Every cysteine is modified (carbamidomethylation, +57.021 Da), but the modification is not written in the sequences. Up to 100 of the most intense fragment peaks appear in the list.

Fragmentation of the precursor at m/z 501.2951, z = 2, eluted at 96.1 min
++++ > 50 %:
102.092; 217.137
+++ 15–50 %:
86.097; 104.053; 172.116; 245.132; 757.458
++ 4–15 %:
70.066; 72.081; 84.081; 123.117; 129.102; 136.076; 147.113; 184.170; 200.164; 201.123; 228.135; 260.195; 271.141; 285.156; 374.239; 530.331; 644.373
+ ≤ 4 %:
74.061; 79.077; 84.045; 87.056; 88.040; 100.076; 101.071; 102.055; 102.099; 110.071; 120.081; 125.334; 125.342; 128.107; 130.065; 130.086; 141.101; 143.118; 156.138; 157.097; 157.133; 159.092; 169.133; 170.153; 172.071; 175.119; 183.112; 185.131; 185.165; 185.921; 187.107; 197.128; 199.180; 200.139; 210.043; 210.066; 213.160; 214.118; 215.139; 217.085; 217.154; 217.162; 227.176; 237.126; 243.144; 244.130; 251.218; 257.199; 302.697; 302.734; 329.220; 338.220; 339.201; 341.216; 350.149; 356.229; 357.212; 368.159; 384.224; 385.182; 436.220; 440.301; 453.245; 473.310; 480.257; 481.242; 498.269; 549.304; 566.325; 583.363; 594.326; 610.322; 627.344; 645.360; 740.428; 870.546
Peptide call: MILNGVNLK
Estimated confidence: secure
Other possibilities: none close
Formula: C44H80N12O12S
Calculated monoisotopic mass: 1000.5739 Da
Mass error: +1.7 ppm
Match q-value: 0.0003
Observed mass: 1000.576 Da
Peak labels:
m/z 72.081: immonium V
m/z 84.081: immonium K-17
m/z 86.097: immonium L/I
m/z 87.056: immonium N
m/z 104.053: immonium M
m/z 129.102: y1-18
m/z 130.086: y1-17
m/z 147.113: y1
m/z 157.097: int. GV
m/z 172.071: int. NG
m/z 199.180: int. IL-28
m/z 200.139: int. LN-28
m/z 214.118: int. VN
m/z 217.137: a2
m/z 227.176: int. IL
m/z 228.135: int. LN
m/z 245.132: b2
m/z 260.195: y2
m/z 271.141: int. NGV
m/z 285.156: int. LNG
m/z 341.216: int. ILN
m/z 356.229: y3-18
m/z 357.212: y3-17
m/z 374.239: y3
m/z 384.224: int. LNGV
m/z 385.182: int. NGVN
m/z 473.310: y4
m/z 530.331: y5
m/z 627.344: y6-17
m/z 644.373: y6
m/z 740.428: y7-17
m/z 757.458: y7
m/z 870.546: y8

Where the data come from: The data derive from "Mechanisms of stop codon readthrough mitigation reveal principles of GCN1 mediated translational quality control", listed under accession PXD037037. The study's record names Caenorhabditis elegans and Homo sapiens. The digesting enzyme was trypsin. Fragmentation by HCD; spectra measured on Q Exactive HF.